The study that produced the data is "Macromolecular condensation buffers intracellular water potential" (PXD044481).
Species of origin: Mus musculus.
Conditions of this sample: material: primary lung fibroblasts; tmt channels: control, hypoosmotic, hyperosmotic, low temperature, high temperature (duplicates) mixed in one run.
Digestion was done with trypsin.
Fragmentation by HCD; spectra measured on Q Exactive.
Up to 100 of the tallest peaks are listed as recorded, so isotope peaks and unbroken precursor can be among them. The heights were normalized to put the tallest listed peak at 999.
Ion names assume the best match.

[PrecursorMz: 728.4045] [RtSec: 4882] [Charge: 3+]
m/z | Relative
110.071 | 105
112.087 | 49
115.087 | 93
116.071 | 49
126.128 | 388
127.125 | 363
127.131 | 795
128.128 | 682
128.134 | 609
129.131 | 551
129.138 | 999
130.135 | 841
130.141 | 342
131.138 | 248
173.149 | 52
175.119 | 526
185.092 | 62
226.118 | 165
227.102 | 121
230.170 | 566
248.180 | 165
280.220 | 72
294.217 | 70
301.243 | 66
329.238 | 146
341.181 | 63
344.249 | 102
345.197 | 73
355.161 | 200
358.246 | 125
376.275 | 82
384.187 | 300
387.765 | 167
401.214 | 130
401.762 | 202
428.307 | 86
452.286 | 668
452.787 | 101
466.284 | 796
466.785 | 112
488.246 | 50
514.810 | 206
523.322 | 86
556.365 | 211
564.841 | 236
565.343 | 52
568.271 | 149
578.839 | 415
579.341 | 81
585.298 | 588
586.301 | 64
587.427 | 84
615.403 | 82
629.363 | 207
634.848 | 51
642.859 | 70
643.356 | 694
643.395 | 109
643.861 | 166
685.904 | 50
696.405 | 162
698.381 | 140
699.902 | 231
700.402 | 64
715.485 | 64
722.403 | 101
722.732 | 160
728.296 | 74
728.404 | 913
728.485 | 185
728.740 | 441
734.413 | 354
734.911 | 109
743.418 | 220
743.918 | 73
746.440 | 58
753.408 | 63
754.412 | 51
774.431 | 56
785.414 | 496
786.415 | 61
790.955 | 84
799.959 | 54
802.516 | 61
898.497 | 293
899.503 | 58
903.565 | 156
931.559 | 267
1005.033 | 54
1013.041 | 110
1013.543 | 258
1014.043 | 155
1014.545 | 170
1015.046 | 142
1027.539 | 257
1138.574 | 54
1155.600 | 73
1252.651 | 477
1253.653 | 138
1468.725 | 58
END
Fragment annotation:
112.087 → R-NH3 immonium
126.128 → reporter ion
127.125 → reporter ion
127.131 → reporter ion
128.128 → reporter ion
128.134 → reporter ion
129.131 → reporter ion
129.138 → reporter ion
130.135 → reporter ion
130.141 → reporter ion
131.138 → reporter ion
175.119 → y1
185.092 → internal-PS
226.118 → internal-PQ
227.102 → internal-EP
230.170 → tag ion
294.217 → b1^2
341.181 → y6-NH3^2
355.161 → internal-EPQ
358.246 → b2^2
384.187 → y3-NH3
401.214 → y3
401.762 → b3^2
466.284 → b4^2
466.785 → b4^2 M+1
488.246 → y4
514.810 → b5^2
568.271 → y5-NH3
578.839 → b6^2
579.341 → b6^2 M+1
585.298 → y5
586.301 → y5 M+1
587.427 → b1
634.848 → b7-NH3^2
643.356 → b7^2
643.861 → b7^2 M+1
698.381 → y6
699.902 → b8^2
700.402 → b8^2 M+1
715.485 → b2
722.403 → precursor-H2O^3
722.732 → precursor-NH3^3
728.404 → precursor^3
728.740 → precursor^3 M+1
734.413 → b9-H2O^2
734.911 → b9-H2O^2 M+1
743.418 → b9^2
743.918 → b9^2 M+1
785.414 → y7
786.415 → y7 M+1
790.955 → b10-H2O^2
799.959 → b10^2
802.516 → b3
898.497 → y8
899.503 → y8 M+1
903.565 → a4
931.559 → b4
1027.539 → y9
1138.574 → y10-NH3
1155.600 → y10
1252.651 → y11
1253.653 → y11 M+1
1468.725 → y13
Proposed sequence: [TMT6plex]-K[TMT6plex]QSEPQEISLPSPER, probability 0.99
Modifications: a TMT 6/10/11-plex tag on the N-terminus and a TMT 6/10/11-plex tag on K1
Theoretical neutral mass: 2182.1999 Da
Backbone bonds with an ion: 13 of 14
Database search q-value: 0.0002
Protein: Tenascin (Tnc, Q80YX1)
Position in protein: 1568-1582
Protein's organism: Mus musculus
Observed mass: 2182.192 Da
Stretches of unproven order: P13-E14